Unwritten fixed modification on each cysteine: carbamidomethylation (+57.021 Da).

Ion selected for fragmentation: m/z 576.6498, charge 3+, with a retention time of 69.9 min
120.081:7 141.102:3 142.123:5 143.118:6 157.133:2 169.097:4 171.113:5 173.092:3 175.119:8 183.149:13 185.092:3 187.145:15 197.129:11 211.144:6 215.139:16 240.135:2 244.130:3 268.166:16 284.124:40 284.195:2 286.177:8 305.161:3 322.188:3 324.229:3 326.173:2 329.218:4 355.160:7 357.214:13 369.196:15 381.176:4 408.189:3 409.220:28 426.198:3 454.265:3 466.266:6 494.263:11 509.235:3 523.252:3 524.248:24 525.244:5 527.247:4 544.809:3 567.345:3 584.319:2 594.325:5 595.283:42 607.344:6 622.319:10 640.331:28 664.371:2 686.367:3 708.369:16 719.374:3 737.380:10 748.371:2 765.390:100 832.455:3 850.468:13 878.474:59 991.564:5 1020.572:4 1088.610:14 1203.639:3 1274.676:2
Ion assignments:
y1 +R: 175.119
y2 +F: 322.188
y3 +S: 409.220
y4 +D: 524.248
y5 +A: 595.283
y6 +L: 708.369
y7 +G: 765.390
y8 +L: 878.474
y9 +I: 991.564
y10 +P: 1088.610
y10²⁺: 544.809
y11 +D: 1203.639
y12 +A: 1274.676
y13²⁺ +P: 686.367
b2 +IT: 215.139
b3 +A: 286.177
b4 +A: 357.214
b5 +P: 454.265
b7 +AD: 640.331
b8 +P: 737.380
b9 +I: 850.468
b11 +LG: 1020.572
y2-NH3: 305.161
b2-H2O: 197.129
b3-H2O: 268.166
b7-H2O: 622.319
b8-H2O: 719.374
b9-H2O: 832.455
a2: 187.145
a4: 329.218
internal AP-CO: 141.102
internal LG-CO: 143.118
internal AP: 169.097
internal LG: 171.113
internal TA: 173.092
internal PI-CO: 183.149
internal PI: 211.144
internal AAP: 240.135
internal TAA: 244.130
internal PAD: 284.124
internal ILG: 284.195
internal PIL: 324.229
internal DPI: 326.173
internal APAD: 355.160
internal PADP: 381.176
internal PADPI: 494.263
internal PADPIL: 607.344
Imm-F: 120.081
y4+i: 525.244
Best match: ITAAPADPILGLADSFR (0.99)
Elemental formula: C78H126N20O24; Calculated monoisotopic mass: 1726.9254 Da; Bonds covered: 15 of 16; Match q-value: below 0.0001; Protein match: Aminotransferase (GPY51_00350, A0A6L9JIC2); Precursor neutral mass: 1726.928 Da

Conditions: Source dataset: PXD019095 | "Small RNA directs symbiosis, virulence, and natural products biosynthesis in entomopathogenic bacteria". Sample from Photorhabdus laumondii. Proteolysis: trypsin. The instrument was Q Exactive.